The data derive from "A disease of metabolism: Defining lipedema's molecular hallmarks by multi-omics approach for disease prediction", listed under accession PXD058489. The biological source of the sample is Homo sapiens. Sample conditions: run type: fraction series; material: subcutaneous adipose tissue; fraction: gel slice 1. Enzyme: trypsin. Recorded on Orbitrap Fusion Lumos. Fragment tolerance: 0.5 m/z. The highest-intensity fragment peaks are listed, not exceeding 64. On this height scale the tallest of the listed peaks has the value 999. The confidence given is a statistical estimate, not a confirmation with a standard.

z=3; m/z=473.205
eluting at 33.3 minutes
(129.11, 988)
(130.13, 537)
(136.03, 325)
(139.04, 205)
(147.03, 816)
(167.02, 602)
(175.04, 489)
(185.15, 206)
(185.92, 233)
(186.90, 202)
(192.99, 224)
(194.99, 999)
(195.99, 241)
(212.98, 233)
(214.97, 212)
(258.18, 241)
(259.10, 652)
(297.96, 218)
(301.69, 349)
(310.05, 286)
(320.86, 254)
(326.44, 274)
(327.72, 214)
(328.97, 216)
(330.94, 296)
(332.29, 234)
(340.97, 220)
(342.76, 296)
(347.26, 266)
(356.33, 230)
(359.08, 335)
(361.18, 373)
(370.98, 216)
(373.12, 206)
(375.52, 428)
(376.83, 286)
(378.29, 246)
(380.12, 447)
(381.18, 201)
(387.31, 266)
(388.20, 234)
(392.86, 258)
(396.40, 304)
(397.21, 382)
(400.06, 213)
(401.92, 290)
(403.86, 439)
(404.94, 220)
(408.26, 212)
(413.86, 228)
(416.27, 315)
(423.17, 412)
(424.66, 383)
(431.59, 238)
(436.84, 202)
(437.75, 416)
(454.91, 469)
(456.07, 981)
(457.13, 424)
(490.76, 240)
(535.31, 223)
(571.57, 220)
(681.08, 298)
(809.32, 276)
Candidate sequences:
* EM(ox)ANM(ox)KEEFEK (very high)
Modified residues: oxidation on M2 and oxidation on M5 | Elemental formula: C58H92N14O23S2 | Share of listed intensity explained: 16%
Labelled peaks:
147.03	y1
423.17	y3
681.08	y5
340.97	y5^2+
809.32	y6
129.11	y1-18
258.18	y2-18
571.57	y9^2+ or b9^2+